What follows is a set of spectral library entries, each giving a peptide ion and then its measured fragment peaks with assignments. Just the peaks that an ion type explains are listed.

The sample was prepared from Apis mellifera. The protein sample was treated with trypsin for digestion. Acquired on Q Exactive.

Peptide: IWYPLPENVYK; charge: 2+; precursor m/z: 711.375
129.102 13 y1-H2O
130.086 8 y1-NH3
136.076 34 immonium Y
147.113 11 y1
159.092 12 immonium W
183.149 12 int PL-CO
211.144 4 int PL
227.101 5 int PE
233.128 4 int YP-CO
261.123 3 int YP
272.176 44 a2
300.170 56 b2
310.176 5 y2
341.145 13 int PEN
440.216 19 int PENV
523.285 7 y4
650.345 6 int PLPENV
731.364 4 y6-H2O
749.382 100 y6
862.456 7 y7
959.512 61 y8
1122.576 21 y9
Certainty: 99%

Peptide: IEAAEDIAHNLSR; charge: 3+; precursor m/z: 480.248
110.072 14 immonium H
115.087 10 int AA-CO
143.082 12 int AA
173.092 10 int EA-CO
173.128 5 int LS-CO
175.119 17 y1
183.077 2 int EA-H2O
183.112 3 int LS-H2O
201.087 17 int EA
201.123 9 int LS
209.102 3 int AH
215.139 45 a2
227.066 3 int ED-H2O
229.118 3 int DI
243.134 20 b2
245.077 12 int ED
245.124 3 y2-NH3
262.151 6 y2
272.124 5 int EAA
314.172 3 b3
316.113 16 int AED
323.145 4 int AHN
375.236 6 y3
387.150 12 int AAED
405.731 5 y7 2+
463.243 4 y8 2+
489.278 35 y4
527.766 2 y9 2+
609.310 5 y5-NH3
626.337 72 y5
697.374 100 y6
810.457 33 y7
925.484 42 y8
1036.506 11 y9-H2O
1054.524 15 y9
1125.556 18 y10
1196.600 9 y11
Certainty: 99%

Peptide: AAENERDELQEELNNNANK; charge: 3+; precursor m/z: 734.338
115.087 16 a2
129.103 86 y1-H2O
130.087 18 y1-NH3
143.081 15 b2
147.112 41 y1
261.155 24 y2
674.317 33 y6
786.335 18 b7
787.402 29 y7
915.374 100 b8
916.440 28 y8
1000.469 21 a9
1028.462 35 b9
Certainty: 99%

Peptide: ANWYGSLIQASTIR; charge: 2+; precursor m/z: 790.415
136.076 28 immonium Y
159.092 67 immonium W
169.061 3 b2-NH3
175.119 30 y1
186.088 14 b2
187.145 2 int TI-CO
197.130 3 int TI-H2O
201.122 3 int SL
215.138 3 int TI
355.138 4 b3-NH3
372.167 14 b3
476.284 4 y4
547.323 13 y5
675.377 27 y6
788.464 42 y7
901.539 13 y8
988.571 20 y9
1045.598 100 y10
1208.661 63 y11
1394.730 6 y12
Certainty: 99%